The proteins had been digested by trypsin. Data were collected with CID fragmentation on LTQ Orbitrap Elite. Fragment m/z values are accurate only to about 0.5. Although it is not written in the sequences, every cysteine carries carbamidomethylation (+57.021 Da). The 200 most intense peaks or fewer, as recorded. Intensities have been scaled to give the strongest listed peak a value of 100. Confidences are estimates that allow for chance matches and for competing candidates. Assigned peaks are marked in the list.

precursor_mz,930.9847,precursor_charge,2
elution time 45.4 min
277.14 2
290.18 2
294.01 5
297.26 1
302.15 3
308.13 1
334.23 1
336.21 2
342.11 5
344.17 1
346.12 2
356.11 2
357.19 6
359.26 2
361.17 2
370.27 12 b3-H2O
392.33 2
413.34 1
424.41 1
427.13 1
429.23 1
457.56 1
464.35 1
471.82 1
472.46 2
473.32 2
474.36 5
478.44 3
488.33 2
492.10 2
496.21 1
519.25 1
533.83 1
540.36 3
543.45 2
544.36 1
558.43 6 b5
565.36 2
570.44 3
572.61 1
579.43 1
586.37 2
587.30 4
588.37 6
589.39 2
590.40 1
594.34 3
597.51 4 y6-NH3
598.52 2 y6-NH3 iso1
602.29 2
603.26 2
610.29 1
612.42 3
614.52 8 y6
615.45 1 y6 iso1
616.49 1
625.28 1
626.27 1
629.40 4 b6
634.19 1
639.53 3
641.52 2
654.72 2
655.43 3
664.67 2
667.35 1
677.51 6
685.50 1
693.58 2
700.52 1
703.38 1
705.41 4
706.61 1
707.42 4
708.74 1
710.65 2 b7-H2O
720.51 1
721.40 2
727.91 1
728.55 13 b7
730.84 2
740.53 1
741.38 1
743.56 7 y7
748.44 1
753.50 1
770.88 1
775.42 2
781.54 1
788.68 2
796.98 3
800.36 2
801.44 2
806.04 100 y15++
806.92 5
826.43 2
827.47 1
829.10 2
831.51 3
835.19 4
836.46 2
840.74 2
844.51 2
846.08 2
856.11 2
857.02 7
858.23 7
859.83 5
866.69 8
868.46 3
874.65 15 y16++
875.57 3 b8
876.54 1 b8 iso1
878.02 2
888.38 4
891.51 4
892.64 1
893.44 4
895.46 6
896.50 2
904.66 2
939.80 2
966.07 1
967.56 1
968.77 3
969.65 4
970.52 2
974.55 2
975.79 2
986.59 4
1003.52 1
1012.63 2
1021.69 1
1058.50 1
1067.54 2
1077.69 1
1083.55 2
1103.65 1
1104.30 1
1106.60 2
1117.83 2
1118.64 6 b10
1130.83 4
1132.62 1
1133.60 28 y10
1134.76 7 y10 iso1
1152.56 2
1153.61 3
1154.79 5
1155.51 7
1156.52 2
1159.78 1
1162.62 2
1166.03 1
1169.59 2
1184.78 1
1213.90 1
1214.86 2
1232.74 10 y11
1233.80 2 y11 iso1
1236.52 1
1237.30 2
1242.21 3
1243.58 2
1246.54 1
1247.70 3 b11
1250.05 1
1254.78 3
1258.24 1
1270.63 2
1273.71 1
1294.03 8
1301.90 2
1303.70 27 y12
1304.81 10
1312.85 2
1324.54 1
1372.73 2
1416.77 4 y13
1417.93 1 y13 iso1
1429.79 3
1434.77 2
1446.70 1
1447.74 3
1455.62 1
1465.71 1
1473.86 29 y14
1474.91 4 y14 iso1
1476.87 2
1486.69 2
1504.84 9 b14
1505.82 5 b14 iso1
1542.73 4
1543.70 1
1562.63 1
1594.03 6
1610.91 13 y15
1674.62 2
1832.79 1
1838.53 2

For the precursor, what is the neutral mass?
The calculation (m/z − 1.00728) × 2 returns 1859.955 Da.

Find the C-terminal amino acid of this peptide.
K = lysine.

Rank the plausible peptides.
LHHGLAVFQDEGAEPLK
Reliability: 99%

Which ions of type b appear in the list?
b5, b6, b7, b8, b10, b11 and b14.

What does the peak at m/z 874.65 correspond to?
Ion: y16++. m/z: 874.65. Corresponds to the last 16 residues (HHGLAVFQDEGAEPLK), charge 2+.

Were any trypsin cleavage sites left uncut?
No site was missed.